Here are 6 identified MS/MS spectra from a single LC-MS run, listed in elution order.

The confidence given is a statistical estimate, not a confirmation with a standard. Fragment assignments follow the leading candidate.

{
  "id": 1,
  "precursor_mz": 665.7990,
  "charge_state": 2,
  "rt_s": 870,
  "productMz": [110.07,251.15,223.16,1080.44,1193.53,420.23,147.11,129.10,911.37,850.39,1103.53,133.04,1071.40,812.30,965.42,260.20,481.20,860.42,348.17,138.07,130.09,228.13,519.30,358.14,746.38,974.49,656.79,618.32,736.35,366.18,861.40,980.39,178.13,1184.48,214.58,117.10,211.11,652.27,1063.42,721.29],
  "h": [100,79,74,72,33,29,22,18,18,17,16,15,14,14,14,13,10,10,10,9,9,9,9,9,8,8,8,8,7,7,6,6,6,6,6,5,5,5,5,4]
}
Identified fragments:
110.07 H immonium
251.15 b2
223.16 a2
1080.44 y9
1193.53 y10
420.23 y3
147.11 y1
129.10 y1-H2O
911.37 b8
850.39 y7
133.04 C(cam) immonium
1071.40 b9
812.30 b7
965.42 y8
260.20 y2
481.20 b4
348.17 b3-H2O
130.09 y1-NH3
519.30 y4
656.79 precursor-H2O²⁺
736.35 y6
366.18 b3
1184.48 b10
652.27 b6
1063.42 y9-NH3
Possible peptides:
* HLDDNGC[Carbamidomethyl]VC[Carbamidomethyl]LK 0.99
Modified residues: carbamidomethylation on C7 and carbamidomethylation on C9
Chemical formula: C53H87N17O19S2
Precursor error: +2.2 ppm
Bonds covered: 10 of 10

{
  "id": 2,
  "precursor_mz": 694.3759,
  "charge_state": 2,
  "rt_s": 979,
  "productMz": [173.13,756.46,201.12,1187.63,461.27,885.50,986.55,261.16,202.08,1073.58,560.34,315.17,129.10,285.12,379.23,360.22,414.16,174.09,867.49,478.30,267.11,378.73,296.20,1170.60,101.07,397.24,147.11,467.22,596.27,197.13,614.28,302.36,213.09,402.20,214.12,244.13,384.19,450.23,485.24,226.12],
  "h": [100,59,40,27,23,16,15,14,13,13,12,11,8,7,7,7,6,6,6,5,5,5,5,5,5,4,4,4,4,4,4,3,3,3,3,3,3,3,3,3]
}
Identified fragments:
173.13 a2
756.46 y7
201.12 b2
1187.63 y11
461.27 y4
885.50 y8
986.55 y9
261.16 y2
202.08 int(NS)
1073.58 y10
560.34 y5
315.17 b3
129.10 y1-H2O
360.22 y3
174.09 int(NS-CO)
867.49 y8-H2O
378.73 y7²⁺
296.20 int(PVV)
1170.60 y11-NH3
397.24 int(PVVT)
147.11 y1
197.13 int(PV)
614.28 b6-H2O
402.20 b4
214.12 int(VN)
244.13 y2-NH3
384.19 b4-H2O
485.24 b5-H2O
Possible peptides:
* TVNSTEPVVTVNK 0.99
Modified residues: none
Chemical formula: C59H102N16O22
Precursor error: +1.3 ppm
Bonds covered: 10 of 12

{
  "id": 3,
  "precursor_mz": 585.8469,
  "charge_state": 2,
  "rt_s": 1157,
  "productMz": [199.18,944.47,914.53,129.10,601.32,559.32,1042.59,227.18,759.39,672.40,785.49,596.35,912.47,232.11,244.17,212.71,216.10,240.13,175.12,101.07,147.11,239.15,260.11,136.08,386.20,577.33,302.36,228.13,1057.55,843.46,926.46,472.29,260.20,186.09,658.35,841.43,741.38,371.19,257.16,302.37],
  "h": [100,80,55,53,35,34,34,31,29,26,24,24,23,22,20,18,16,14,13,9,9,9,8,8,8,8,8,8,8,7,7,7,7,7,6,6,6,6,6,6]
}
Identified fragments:
914.53 y8
559.32 y5
1042.59 y9
672.40 y6
785.49 y7
240.13 b2-NH3
175.12 y1
101.07 Q immonium
239.15 b2-H2O
386.20 b3
577.33 precursor-NH3²⁺
472.29 y4
371.19 int(QEL)
257.16 b2
Possible peptides:
* KQELISSPLR 0.99
Modified residues: none
Chemical formula: C51H91N15O16
Precursor error: +2.1 ppm
Bonds covered: 7 of 9

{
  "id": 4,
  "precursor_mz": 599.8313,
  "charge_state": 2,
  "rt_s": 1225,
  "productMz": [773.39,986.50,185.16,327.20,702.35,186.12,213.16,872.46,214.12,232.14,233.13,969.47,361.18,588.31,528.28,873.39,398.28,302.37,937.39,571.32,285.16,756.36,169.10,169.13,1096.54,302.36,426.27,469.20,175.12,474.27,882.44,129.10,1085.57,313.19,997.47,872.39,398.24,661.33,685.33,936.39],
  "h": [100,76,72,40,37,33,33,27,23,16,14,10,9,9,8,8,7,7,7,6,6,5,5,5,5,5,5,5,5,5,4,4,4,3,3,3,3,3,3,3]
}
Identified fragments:
773.39 y7
986.50 y9
185.16 a2
327.20 b3
702.35 y6
186.12 int(VN-CO)
213.16 b2
872.46 y8
214.12 int(VN)
232.14 y2
969.47 y9-NH3
361.18 y3
588.31 y5
398.28 a4
285.16 int(NVA)
756.36 y7-NH3
426.27 b4
175.12 y1
474.27 y4
1085.57 y10
313.19 int(VNV)
685.33 y6-NH3
Possible peptides:
* LVNVANNIEGR 0.99
Modified residues: none
Chemical formula: C50H87N17O17
Precursor error: +1.2 ppm
Bonds covered: 10 of 10

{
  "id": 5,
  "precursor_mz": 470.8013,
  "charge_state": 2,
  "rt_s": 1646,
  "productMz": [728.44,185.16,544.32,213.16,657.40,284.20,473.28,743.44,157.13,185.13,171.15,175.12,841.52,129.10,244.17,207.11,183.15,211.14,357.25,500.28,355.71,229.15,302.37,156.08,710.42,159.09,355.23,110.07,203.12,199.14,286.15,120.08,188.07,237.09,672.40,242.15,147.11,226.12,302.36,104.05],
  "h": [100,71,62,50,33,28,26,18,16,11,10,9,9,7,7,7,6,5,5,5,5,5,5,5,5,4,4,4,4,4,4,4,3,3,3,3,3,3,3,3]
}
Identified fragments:
728.44 y7
185.16 a2
544.32 y5
213.16 b2
657.40 y6
284.20 b3
473.28 y4
157.13 int(LA-CO)
185.13 int(LA)
175.12 y1
841.52 y8
355.23 int(IAGL)
286.15 y2-NH3
242.15 int(LQ)
Possible peptides:
* VLAIAGLQR 0.99
Modified residues: none
Chemical formula: C42H77N13O11
Precursor error: +1.6 ppm
Bonds covered: 6 of 8

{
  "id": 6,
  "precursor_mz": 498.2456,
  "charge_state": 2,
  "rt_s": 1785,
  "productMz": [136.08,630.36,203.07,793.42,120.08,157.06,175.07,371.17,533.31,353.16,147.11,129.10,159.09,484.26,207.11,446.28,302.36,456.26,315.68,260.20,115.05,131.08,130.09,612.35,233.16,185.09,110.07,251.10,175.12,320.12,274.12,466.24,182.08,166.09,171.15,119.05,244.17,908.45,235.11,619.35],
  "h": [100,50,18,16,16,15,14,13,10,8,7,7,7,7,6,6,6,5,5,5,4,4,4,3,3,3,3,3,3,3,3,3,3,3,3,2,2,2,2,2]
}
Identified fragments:
136.08 Y immonium
630.36 y5
203.07 b2
793.42 y6
175.07 a2
371.17 int(PSW)
533.31 y4
353.16 int(PSW-H2O)
147.11 y1
129.10 y1-H2O
159.09 W immonium
484.26 int(PSWL)
446.28 y3
315.68 y5²⁺
260.20 y2
130.09 y1-NH3
612.35 y5-H2O
185.09 int(PS)
274.12 int(SW)
908.45 y7
Possible peptides:
* SDYPSWLK 0.99
Modified residues: none
Chemical formula: C47H66N10O14
Precursor error: +0.7 ppm
Bonds covered: 7 of 7

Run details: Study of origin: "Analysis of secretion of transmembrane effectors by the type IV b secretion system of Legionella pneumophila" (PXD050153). Organism: Legionella pneumophila. The sample was digested using trypsin. The mass spectrometer used was Q Exactive, with HCD as the fragmentation method.